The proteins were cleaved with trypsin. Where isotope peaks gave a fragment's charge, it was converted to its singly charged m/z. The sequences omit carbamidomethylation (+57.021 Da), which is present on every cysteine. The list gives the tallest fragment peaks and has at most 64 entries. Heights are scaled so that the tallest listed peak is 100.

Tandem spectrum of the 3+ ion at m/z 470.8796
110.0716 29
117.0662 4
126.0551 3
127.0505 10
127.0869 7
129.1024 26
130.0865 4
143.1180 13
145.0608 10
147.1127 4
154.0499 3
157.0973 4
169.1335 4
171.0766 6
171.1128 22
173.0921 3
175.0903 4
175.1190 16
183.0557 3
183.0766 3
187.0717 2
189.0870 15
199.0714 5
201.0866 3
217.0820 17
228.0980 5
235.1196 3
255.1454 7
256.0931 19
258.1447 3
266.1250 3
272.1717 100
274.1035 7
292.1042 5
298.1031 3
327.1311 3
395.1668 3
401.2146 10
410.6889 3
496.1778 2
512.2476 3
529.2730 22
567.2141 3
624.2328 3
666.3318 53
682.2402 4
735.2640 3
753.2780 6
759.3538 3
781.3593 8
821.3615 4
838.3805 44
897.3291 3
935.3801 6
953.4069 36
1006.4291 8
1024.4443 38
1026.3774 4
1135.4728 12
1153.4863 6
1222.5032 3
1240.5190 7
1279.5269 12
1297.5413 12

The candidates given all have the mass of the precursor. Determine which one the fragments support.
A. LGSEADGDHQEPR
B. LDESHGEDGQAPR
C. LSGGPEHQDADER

Answer: A
The number of matched b and y ions is 14 for A, 3 for B and 4 for C.

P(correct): 0.99
Labelled peaks: {"110.0716": "immonium H", "117.0662": "int(GS-CO)", "127.0505": "int(GS-H2O)", "143.1180": "a2", "145.0608": "int(GS)", "171.1128": "b2", "173.0921": "int(EA-CO)", "175.1190": "y1", "183.0766": "int(EA-H2O)", "187.0717": "int(AD)", "189.0870": "int(SE-CO)", "199.0714": "int(SE-H2O)", "201.0866": "int(EA)", "217.0820": "int(SE)", "255.1454": "y2-NH3", "256.0931": "int(GSE-H2O)", "258.1447": "b3", "266.1250": "int(HQ)", "272.1717": "y2", "274.1035": "int(GSE)", "395.1668": "int(HQE)", "401.2146": "y3", "410.6889": "y7-H2O^2", "512.2476": "y4-NH3", "529.2730": "y4", "666.3318": "y5", "781.3593": "y6", "821.3615": "y7-NH3", "838.3805": "y7", "953.4069": "y8", "1006.4291": "y9-H2O", "1024.4443": "y9", "1135.4728": "y10-H2O", "1153.4863": "y10", "1222.5032": "y11-H2O", "1240.5190": "y11", "1279.5269": "y12-H2O", "1297.5413": "y12"}